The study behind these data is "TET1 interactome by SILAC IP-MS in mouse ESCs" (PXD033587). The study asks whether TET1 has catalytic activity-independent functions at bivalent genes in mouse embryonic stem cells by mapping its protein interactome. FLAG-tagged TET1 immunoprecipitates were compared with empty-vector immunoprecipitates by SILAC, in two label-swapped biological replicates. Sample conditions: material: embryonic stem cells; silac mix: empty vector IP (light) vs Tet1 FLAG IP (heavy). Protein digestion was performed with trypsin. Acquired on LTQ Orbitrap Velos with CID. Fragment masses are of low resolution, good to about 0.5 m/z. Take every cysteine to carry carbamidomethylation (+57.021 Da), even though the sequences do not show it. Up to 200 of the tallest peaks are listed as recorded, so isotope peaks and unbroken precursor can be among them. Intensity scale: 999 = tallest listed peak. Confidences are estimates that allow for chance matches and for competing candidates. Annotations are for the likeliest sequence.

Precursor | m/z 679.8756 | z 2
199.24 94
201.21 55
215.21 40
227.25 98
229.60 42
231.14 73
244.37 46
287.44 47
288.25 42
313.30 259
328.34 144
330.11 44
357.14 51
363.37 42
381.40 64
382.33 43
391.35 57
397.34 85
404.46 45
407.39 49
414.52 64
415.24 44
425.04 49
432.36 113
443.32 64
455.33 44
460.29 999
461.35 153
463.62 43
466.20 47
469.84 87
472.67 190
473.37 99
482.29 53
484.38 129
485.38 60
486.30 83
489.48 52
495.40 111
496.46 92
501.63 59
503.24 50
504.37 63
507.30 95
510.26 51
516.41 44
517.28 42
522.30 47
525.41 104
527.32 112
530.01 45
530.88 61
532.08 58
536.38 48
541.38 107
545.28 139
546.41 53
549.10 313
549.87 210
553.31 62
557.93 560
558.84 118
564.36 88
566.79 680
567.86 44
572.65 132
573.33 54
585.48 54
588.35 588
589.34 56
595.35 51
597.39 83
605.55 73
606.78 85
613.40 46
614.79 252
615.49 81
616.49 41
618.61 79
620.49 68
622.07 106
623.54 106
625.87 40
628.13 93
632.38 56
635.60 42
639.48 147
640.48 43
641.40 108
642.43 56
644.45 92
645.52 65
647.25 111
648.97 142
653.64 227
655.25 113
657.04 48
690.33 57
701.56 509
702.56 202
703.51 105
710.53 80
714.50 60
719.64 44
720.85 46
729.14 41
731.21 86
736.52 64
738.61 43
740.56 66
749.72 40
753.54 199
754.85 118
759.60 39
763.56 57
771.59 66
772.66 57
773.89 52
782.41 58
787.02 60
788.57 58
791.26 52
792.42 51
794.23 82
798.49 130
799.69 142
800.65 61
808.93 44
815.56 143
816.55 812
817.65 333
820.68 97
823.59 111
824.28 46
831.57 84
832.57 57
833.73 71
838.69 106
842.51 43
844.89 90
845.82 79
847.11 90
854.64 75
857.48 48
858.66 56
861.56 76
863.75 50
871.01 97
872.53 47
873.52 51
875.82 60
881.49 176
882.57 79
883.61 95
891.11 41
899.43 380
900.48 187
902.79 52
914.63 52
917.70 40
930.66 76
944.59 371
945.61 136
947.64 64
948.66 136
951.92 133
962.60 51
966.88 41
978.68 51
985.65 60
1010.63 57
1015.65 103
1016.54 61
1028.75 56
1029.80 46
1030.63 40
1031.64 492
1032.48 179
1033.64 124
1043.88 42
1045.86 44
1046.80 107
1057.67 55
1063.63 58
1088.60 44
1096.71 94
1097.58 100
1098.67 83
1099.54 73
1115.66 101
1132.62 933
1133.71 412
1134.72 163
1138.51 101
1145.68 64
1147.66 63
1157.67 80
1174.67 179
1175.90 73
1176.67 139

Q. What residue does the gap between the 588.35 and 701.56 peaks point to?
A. It works out to 113.21, which fits leucine or isoleucine (L/I) (residue mass 113.08).

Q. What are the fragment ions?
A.
313.30 → y2 +QR[Label:13C(6)15N(4)]
460.29 → y3 +F
588.35 → y4 +Q
701.56 → y5 +L
816.55 → y6 +D
944.59 → y7 +Q
1031.64 → y8 +S
1132.62 → y9 +T
566.79 → y9^2+
623.54 → y10^2+ +L
227.25 → b2 +LL
328.34 → b3 +T
415.24 → b4 +S
771.59 → b7 +QDL
899.43 → b8 +Q
1174.67 → b10 +FQ
443.32 → y3-17
798.49 → y6-18
397.34 → b4-18
525.41 → b5-18
641.40 → b6-17
753.54 → b7-18
1157.67 → b10-17
199.24 → a2
461.35 → y3 M+1
589.34 → y4 M+1
642.43 → b6-17 M+1
702.56 → y5 M+1
817.65 → y6 M+1
900.48 → b8 M+1
945.61 → y7 M+1
1032.48 → y8 M+1
1133.71 → y9 M+1

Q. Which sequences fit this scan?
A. LLTSQDLQFQR[Label:13C(6)15N(4)]
Reliability: 0.99

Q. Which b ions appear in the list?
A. b2, b3, b4, b7, b8 and b10.

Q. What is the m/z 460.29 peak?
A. For m/z 460.29, the assignment is y3: the last 3 residues (FQR), charge 1+.

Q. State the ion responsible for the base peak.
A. m/z 460.29 represents y3, namely the last 3 residues (FQR), charge 1+.

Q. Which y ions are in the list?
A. y2, y3, y4, y5, y6, y7, y8, y9 and y10.